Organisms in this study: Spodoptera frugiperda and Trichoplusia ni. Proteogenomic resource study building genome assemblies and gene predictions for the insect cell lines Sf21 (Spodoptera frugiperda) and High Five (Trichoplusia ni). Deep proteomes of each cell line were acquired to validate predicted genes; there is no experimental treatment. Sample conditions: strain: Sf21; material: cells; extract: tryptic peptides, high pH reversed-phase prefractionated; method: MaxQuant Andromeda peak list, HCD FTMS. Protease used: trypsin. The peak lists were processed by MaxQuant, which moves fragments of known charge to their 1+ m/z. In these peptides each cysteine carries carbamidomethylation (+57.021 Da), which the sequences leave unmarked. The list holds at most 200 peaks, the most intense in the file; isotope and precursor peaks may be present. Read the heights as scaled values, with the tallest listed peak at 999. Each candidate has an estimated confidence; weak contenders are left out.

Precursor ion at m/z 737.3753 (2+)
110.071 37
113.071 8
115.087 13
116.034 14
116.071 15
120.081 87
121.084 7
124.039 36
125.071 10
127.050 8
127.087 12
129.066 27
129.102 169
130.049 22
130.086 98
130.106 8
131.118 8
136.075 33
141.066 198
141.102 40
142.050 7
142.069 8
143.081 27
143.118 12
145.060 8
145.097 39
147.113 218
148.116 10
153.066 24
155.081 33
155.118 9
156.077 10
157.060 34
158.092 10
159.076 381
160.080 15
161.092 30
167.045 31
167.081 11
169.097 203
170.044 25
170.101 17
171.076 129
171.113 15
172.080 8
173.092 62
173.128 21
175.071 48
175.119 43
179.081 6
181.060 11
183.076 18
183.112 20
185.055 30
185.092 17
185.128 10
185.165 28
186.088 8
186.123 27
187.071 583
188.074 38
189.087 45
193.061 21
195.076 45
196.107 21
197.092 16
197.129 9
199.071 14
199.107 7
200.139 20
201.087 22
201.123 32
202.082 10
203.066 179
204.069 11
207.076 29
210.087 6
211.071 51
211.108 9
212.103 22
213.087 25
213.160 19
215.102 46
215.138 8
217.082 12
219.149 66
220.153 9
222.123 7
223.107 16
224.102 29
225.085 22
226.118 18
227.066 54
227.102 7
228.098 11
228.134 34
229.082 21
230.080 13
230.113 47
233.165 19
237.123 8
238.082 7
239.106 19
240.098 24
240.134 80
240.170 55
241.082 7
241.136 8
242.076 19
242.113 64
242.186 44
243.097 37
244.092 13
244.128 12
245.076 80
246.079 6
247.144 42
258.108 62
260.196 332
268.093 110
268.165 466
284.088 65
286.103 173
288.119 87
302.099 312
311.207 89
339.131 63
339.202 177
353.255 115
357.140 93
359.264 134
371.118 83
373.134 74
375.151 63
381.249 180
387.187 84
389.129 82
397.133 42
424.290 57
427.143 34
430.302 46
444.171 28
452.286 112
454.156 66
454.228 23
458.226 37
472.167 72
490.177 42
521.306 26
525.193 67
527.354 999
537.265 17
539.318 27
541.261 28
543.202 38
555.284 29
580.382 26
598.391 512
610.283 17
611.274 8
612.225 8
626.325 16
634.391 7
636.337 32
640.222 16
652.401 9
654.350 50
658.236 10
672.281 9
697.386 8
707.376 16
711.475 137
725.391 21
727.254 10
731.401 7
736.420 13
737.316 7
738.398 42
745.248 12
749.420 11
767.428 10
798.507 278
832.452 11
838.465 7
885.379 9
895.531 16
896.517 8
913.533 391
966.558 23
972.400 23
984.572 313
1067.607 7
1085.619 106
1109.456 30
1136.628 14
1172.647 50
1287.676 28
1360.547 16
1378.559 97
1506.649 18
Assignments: 147.113 is y1 +K, 260.196 is y2 +I, 359.264 is y3 +V, 430.302 is y4 +A, 527.354 is y5 +P, 598.391 is y6 +A, 711.475 is y7 +I, 798.507 is y8 +S, 913.533 is y9 +D, 984.572 is y10 +A, 1085.619 is y11 +T, 1172.647 is y12 +S, 1287.676 is y13 +D, 187.071 is b2 +GE, 302.099 is b3 +D, 389.129 is b4 +S, 490.177 is b5 +T, 129.102 is y1-H2O, 130.086 is y1-NH3, 242.186 is y2-H2O, 895.531 is y9-H2O, 966.558 is y10-H2O, 1067.607 is y11-H2O, 284.088 is b3-H2O, 371.118 is b4-H2O, 472.167 is b5-H2O, 543.202 is b6-H2O, 658.236 is b7-H2O, 159.076 is a2, 141.102 is int AP-CO, 143.118 is int AV-CO, 145.097 is int TA-CO, 155.081 is int TA-H2O, 161.092 is int ST-CO, 169.097 is int AP, 171.076 is int ST-H2O, 171.113 is int AV, 173.092 is int TA, 173.128 is int SI-CO, 175.071 is int DS-CO, 183.112 is int SI-H2O, 185.055 is int DS-H2O, 185.128 is int IA, 185.165 is int VI-CO, 189.087 is int ST, 201.123 is int SI, 203.066 is int DS, 213.160 is int VI, 217.082 is int ED-CO, 227.066 is int ED-H2O, 240.134 is int APA, 245.076 is int ED, 268.165 is int PAV, 288.119 is int TAD, 339.202 is int APAV, 375.151 is int DSTA, 381.249 is int PAVI, 387.187 is int ADSI, 130.106 is y1-H2O 13C, 148.116 is y1 13C, 160.080 is a2 13C, 170.101 is int AP 13C, 172.080 is int ST-H2O 13C, 188.074 is b2 13C, 204.069 is int DS 13C, 241.136 is int APA 13C, 246.079 is int ED 13C
Putative IDs:
* GEDSTADSIAPAVIK (99%)
Modifications: none | Protein match: Insulin-degrading enzyme (LOC118278737, A0A9R0E5S9) | Precursor neutral mass: 1472.736 Da | Residues the ladder does not order: G1-E2